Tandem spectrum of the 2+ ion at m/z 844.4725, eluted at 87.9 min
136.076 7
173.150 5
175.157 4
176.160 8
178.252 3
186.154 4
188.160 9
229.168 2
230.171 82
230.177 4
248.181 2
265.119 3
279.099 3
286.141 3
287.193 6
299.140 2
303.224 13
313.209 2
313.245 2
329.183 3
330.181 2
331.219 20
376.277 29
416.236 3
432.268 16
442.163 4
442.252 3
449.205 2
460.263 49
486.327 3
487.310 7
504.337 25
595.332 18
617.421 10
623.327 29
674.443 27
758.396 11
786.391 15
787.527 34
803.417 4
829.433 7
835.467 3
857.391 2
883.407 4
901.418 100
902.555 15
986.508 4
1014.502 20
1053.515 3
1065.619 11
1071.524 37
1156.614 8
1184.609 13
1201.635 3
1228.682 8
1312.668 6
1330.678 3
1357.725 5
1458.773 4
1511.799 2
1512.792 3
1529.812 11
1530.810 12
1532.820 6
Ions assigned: b5+ 901.418, intact tag 230.171, b2+ 460.263, b7+ 1071.524, y5+ 787.527, b3+ 623.327, y1+ 376.277, y4+ 674.443, y2+ 504.337, b1+ 331.219, b6+ 1014.502, a3+ 595.332, a2+ 432.268, b4+ 786.391, y6+ 902.555, a1+ 303.224, b8+ 1184.609, y7+ 1065.619, a4+ 758.396, y3+ 617.421, a8+ 1156.614, y8+ 1228.682, immonium Y 136.076, y2-NH3+ 487.310, b9+ 1312.668, y9+ 1357.725, a6+ 986.508, int YYD 442.163, b5-H2O+ 883.407, b2-H2O+ 442.252, int DLG 286.141, parent-H2O++ 835.467, b7-H2O+ 1053.515, y2-H2O+ 486.327, int YD 279.099, int YDLG 449.205
Peptide call: (tmt)-TEYYDLGLQK(tmt) - 99%
Formula: C72[13C]8H124N14[15N]2O23; Calculated monoisotopic mass: 1686.9234 Da; Precursor error: +4.2 ppm; Backbone bonds with an ion: 9 of 9; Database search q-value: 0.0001; Protein: Isocitrate dehydrogenase [NADP] (Dhaf_1523, B8FP50); Observed mass: 1686.930 Da; Residues the ladder does not order: none

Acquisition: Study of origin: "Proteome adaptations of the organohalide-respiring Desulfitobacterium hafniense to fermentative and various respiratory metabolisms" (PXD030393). The specimen is from Desulfitobacterium hafniense DCB-2. Sample details: strain: DCB-2; material: cells; extract: OFF-Gel peptide fraction; fraction: 01. The protease used was trypsin. MS/MS on Orbitrap Fusion Lumos, fragmentation by HCD.